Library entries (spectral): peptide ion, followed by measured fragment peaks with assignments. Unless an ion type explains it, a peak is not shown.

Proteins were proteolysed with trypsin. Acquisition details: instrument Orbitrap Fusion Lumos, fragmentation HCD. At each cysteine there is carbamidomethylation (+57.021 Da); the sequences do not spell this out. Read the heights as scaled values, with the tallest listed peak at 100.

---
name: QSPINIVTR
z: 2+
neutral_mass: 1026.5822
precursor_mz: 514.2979
peakList:
- [175.118, 15, "y1"]
- [183.149, 22, "int PI-CO"]
- [188.102, 10, "a2"]
- [198.087, 24, "b2-H2O"]
- [211.143, 10, "int PI"]
- [216.097, 15, "b2"]
- [276.166, 8, "y2"]
- [325.186, 12, "int PIN"]
- [375.234, 24, "y3"]
- [406.752, 38, "y7^2+"]
- [488.318, 19, "y4"]
- [505.292, 75, "parent-H2O^2+"]
- [602.361, 48, "y5"]
- [715.445, 14, "y6"]
- [812.497, 100, "y7"]
- [899.527, 7, "y8"]
Match confidence: 0.99

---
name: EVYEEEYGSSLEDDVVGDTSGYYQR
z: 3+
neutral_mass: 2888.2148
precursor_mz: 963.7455
peakList:
- [175.119, 8, "y1"]
- [201.123, 11, "a2"]
- [229.118, 6, "b2"]
- [259.092, 5, "int EE"]
- [293.112, 12, "int YE"]
- [360.103, 8, "int EDD"]
- [392.181, 6, "b3"]
- [422.156, 8, "int YEE"]
- [466.239, 11, "y3"]
- [521.226, 7, "b4"]
- [629.302, 7, "y4"]
- [632.255, 5, "b5-H2O"]
- [686.325, 26, "y5"]
- [773.357, 19, "y6"]
- [779.307, 8, "b6"]
- [874.405, 29, "y7"]
- [924.363, 5, "b7-H2O"]
- [942.373, 6, "b7"]
- [971.415, 6, "y8-H2O"]
- [989.430, 22, "y8"]
- [1028.440, 12, "y9-H2O"]
- [1046.453, 100, "y9"]
- [1127.509, 6, "y10-H2O"]
- [1145.520, 47, "y10"]
- [1474.643, 6, "y13"]
Match confidence: 0.99

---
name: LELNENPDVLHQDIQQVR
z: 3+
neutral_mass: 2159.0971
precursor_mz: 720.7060
peakList:
- [175.118, 42, "y1"]
- [215.139, 100, "a2"]
- [243.133, 95, "b2"]
- [724.385, 62, "y12^2+"]
- [781.404, 50, "y13^2+"]
- [886.472, 29, "y7"]
- [902.951, 28, "y15^2+"]
- [903.449, 43, "y15^2+ isotope"]
- [925.430, 24, "b8"]
- [1023.527, 47, "y8"]
- [1024.500, 52, "b9"]
- [1447.769, 25, "y12"]
Match confidence: 0.99

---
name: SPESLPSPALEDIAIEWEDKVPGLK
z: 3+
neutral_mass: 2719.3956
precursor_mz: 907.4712
peakList:
- [157.097, 21, "a2"]
- [185.091, 19, "b2"]
- [227.102, 12, "int PE"]
- [296.124, 22, "b3-H2O"]
- [314.134, 37, "b3"]
- [383.155, 41, "b4-H2O"]
- [401.166, 37, "b4"]
- [414.270, 100, "y4"]
- [486.254, 28, "a5"]
- [496.240, 41, "b5-H2O"]
- [514.249, 27, "b5"]
- [526.251, 18, "int PALED"]
- [885.503, 18, "y8"]
- [1012.036, 25, "y18^2+"]
- [1055.561, 21, "y19^2+"]
- [1104.080, 53, "y20^2+"]
- [1200.616, 32, "y10"]
- [1313.712, 15, "y11"]
- [1384.737, 21, "y12"]
Match confidence: 0.99

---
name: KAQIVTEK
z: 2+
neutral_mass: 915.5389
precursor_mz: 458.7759
peakList:
- [129.102, 100, "y1-H2O"]
- [130.086, 28, "y1-NH3"]
- [147.112, 48, "y1"]
- [200.139, 10, "b2"]
- [258.144, 11, "y2-H2O"]
- [313.186, 11, "int AQI"]
- [377.202, 27, "y3"]
- [449.769, 12, "parent-H2O^2+"]
- [450.262, 33, "parent-NH3^2+"]
- [476.271, 23, "y4"]
- [589.353, 17, "y5"]
- [699.399, 12, "y6-H2O"]
- [700.383, 12, "y6-NH3"]
- [717.412, 28, "y6"]
- [770.439, 14, "b7"]
- [788.450, 66, "y7"]
Match confidence: 0.99